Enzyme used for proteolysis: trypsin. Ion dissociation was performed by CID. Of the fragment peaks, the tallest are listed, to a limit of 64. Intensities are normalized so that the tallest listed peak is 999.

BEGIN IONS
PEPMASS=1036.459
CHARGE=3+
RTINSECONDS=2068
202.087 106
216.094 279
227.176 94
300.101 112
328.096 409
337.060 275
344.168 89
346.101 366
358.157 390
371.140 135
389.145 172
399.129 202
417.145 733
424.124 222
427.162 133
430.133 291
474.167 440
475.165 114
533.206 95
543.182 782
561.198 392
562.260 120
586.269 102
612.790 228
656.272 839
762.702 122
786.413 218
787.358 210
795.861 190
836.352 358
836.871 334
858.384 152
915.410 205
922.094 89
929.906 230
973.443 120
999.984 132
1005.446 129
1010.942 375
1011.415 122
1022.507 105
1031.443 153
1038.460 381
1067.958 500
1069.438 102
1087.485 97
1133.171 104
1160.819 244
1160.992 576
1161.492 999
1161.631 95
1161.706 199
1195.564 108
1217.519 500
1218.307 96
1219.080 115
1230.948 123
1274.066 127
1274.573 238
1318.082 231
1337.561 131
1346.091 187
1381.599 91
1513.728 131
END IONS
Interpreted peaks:
| m/z | ion |
|---|---|
| 1161.492 | y18(2+) isotope |
| 656.272 | b7-18 |
| 543.182 | b6-18 |
| 417.145 | b4 |
| 1160.992 | y18(2+) |
| 1067.958 | y17(2+) |
| 1217.519 | y19(2+) |
| 474.167 | b5 |
| 328.096 | b3-18 |
| 561.198 | b6 |
| 1038.460 | y8 |
| 1010.942 | y16(2+) |
| 346.101 | b3 |
| 836.352 | y14(2+) |
| 1274.573 | y20(2+) isotope |
| 787.358 | b8 |
| 399.129 | b4-18 |
| 1346.091 | y22(2+) |
| 389.145 | a4 |
| 858.384 | y7-17 |
| 1337.561 | y22-17(2+) |
| 1274.066 | y20(2+) |
| 973.443 | b9 |
| 586.269 | y5-18 |
| 1087.485 | b10 |
| 227.176 | int LL |
| 1381.599 | y23(2+) |
| 344.168 | y2-17 |
ID: C[+39.9949]TTAGSLLWNYWC[+57.0215]SVTADYDRDGAWR
How sure: low, 40%
Precursor neutral mass: 3106.355 Da